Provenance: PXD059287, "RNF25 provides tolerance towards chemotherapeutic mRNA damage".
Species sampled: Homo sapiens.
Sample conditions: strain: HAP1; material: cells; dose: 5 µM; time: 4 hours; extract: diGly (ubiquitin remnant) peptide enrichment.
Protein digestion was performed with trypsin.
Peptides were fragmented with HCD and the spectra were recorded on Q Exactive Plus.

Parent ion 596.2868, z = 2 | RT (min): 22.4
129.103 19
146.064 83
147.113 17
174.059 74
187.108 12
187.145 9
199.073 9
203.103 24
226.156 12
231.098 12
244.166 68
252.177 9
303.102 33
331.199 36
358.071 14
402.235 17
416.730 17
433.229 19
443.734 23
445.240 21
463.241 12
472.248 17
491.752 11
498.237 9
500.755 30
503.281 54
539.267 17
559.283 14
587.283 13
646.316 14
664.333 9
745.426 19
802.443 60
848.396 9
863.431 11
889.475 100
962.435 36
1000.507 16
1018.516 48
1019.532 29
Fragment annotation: y1-H2O = 129.103, a1 = 146.064, y1 = 147.113, b1 = 174.059, y2-H2O = 226.156, y2 = 244.166, b2 = 303.102, y3 = 331.199, y4 = 402.235, y8^2 = 445.240, internal-GK(+114.04)TA = 472.248, y9-H2O^2 = 500.755, y5 = 503.281, precursor-H2O^2 = 587.283, y6 = 745.426, y7 = 802.443, y8 = 889.475, y9-H2O = 1000.507, y9 = 1018.516
Call: (+42.01)-MESGK(+114.04)TASPK, 99%
PTMs: acetylation on the N-terminus and a diglycine remnant of ubiquitin on K5
Chemical formula: C48H82N14O19S
Monoisotopic mass: 1190.5601 Da
Bond coverage: 9 of 9
Taxon: Homo sapiens
Measured neutral mass: 1190.559 Da
Residues the ladder does not order: none